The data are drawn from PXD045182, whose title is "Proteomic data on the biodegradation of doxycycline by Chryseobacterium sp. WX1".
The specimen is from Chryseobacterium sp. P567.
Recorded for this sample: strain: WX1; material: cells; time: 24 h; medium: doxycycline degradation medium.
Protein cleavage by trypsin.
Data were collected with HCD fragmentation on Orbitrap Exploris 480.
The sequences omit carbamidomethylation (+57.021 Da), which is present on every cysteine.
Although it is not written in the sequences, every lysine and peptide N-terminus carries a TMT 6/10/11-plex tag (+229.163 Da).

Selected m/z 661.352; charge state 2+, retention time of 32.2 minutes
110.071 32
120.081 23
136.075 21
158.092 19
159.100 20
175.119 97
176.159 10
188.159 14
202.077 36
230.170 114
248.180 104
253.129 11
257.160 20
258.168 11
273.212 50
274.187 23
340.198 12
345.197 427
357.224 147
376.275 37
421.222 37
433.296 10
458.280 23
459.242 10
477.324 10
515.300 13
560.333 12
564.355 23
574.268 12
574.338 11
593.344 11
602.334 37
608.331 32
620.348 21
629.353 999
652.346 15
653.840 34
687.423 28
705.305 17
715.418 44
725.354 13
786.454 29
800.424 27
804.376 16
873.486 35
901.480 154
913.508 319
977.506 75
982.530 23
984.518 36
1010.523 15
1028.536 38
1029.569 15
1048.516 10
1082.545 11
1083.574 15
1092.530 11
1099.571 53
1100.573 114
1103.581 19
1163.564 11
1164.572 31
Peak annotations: 175.119 [y1] | 274.187 [y2] | 421.222 [y3] | 977.506 [y9] | 345.197 [b1] | 458.280 [b2] | 515.300 [b3] | 602.334 [b4] | 715.418 [b5] | 786.454 [b6] | 901.480 [b7] | 1048.516 [b8] | 158.092 [y1-NH3] | 257.160 [y2-NH3] | 357.224 [y3-CH4SO] | 800.424 [y8-CH4SO] | 913.508 [y9-CH4SO] | 984.518 [b8-CH4SO] | 574.338 [a4] | 687.423 [a5] | 873.486 [a7] | 629.353 [parent-CH4SO^2+] | 652.346 [parent-H2O^2+] | 230.170 [intact tag]
Possible sequences: {"N[Deamidated]LGSIADM[Oxidation]VR": "very high, 99%"}
Modifications: deamidation on N1 and oxidation on M8
Molecular formula: C52[13C]4H97N14[15N]O19S
Intensity explained: 74%
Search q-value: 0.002
Observed mass: 1320.689 Da
Order not shown by the fragments: none